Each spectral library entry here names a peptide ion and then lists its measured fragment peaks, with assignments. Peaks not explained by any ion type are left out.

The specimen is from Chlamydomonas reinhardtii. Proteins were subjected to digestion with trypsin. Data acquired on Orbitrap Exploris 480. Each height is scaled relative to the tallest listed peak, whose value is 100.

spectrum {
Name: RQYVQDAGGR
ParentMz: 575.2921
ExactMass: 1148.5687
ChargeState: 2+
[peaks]
157.109: 16 y1-H2O
158.093: 10 y1-NH3
175.120: 12 y1
215.114: 7 y2-NH3
268.141: 4 b2-NH3
272.136: 6 y3-NH3
289.161: 4 y3
343.173: 4 y4-NH3
360.200: 100 y4
448.230: 3 b3
459.727: 3 b8(2+)
475.226: 3 y5
547.300: 10 b4
566.286: 7 prec-H2O(2+)
566.779: 89 prec-NH3(2+)
603.286: 5 y6
675.358: 10 b5
702.351: 8 y7
773.360: 20 b6-NH3
790.385: 98 b6
861.422: 10 b7
865.418: 15 y8
918.443: 9 b8
947.473: 4 a9
958.440: 4 b9-NH3
975.467: 14 b9
976.453: 11 y9-NH3
993.478: 31 y9
}
Estimated probability: 0.99

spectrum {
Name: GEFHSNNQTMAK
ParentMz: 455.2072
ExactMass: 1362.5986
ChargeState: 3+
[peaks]
147.113: 84 y1
159.077: 100 a2
187.071: 35 b2
200.140: 20 y2-H2O
205.100: 15 internal TM-CO
218.150: 77 y2
233.096: 11 internal TM
257.140: 20 internal FH-CO
280.647: 10 y5-H2O(2+)
285.135: 58 internal FH
349.191: 40 y3
450.239: 65 y4
471.199: 10 b4
515.741: 13 y9(2+)
561.271: 31 y5-NH3
580.765: 14 y10-NH3(2+)
672.274: 19 b6
786.319: 11 b7
876.384: 11 y8-NH3
893.417: 18 y8
}
Estimated probability: 0.99

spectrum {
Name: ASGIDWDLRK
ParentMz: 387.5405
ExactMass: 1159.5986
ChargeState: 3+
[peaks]
129.103: 33 y1-H2O
130.087: 21 y1-NH3
131.082: 26 a2
147.113: 21 y1
159.077: 19 b2
159.092: 25 W immonium
359.207: 14 y5(2+)
416.298: 47 y3
416.720: 18 y6(2+)
501.773: 23 y8(2+)
531.328: 32 y4
717.406: 46 y5
832.432: 100 y6
}
Estimated probability: 0.99